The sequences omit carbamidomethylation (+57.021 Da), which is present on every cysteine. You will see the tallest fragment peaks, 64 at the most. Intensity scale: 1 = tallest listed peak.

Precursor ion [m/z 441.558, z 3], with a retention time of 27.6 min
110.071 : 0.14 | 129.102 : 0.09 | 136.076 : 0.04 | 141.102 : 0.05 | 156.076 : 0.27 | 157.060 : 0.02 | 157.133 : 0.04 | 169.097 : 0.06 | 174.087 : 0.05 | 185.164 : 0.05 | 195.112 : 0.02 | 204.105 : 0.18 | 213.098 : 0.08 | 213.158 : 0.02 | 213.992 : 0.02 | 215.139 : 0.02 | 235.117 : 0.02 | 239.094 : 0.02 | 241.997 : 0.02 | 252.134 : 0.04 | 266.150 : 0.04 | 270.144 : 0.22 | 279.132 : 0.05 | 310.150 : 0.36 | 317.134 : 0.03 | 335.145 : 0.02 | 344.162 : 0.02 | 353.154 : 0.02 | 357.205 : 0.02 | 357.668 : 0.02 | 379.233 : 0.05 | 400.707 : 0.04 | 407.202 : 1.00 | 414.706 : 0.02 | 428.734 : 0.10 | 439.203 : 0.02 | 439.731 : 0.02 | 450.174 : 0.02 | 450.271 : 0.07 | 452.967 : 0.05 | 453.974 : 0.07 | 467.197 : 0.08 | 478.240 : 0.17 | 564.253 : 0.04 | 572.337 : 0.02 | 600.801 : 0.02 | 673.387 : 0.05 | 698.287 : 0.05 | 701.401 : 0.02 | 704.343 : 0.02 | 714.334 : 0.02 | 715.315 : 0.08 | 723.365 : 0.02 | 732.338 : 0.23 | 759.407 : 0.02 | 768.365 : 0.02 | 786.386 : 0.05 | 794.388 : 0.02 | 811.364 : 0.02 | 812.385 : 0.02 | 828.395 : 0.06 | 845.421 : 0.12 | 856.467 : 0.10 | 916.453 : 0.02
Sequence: NSQHPPALAPPGH, probability 99%
Chemical formula: C58H87N19O17 | Calculated monoisotopic mass: 1321.6527 Da | Cleavages seen: 8 of 12 | Protein match: Zinc transporter ZIP5 (SLC39A5, Q6ZMH5) | Taxon: Homo sapiens | Residues whose order the peaks leave open: N1-H4, P6-A7
Annotated peaks: 110.071 [H immonium], 141.102 [int PA-CO], 156.076 [y1], 169.097 [int PA], 174.087 [a2], 195.112 [int PP], 204.105 [y4++], 213.098 [y2], 235.117 [int HP], 252.134 [int PPG], 266.150 [int PPA], 310.150 [y3], 335.145 [int SQH-H2O], 353.154 [int SQH], 357.668 [b7-H2O++], 379.233 [int PPAL], 407.202 [y4], 414.706 [b8-NH3++], 428.734 [y9++], 439.203 [a4], 450.174 [b4-NH3], 450.271 [int PPALA], 467.197 [b4], 478.240 [y5], 564.253 [b5], 704.343 [a7], 714.334 [b7-H2O], 715.315 [b7-NH3], 732.338 [b7], 759.407 [y8], 828.395 [b8-NH3], 845.421 [b8], 856.467 [y9], 916.453 [b9]

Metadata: Organism(s): Homo sapiens. Peptides were fragmented with HCD.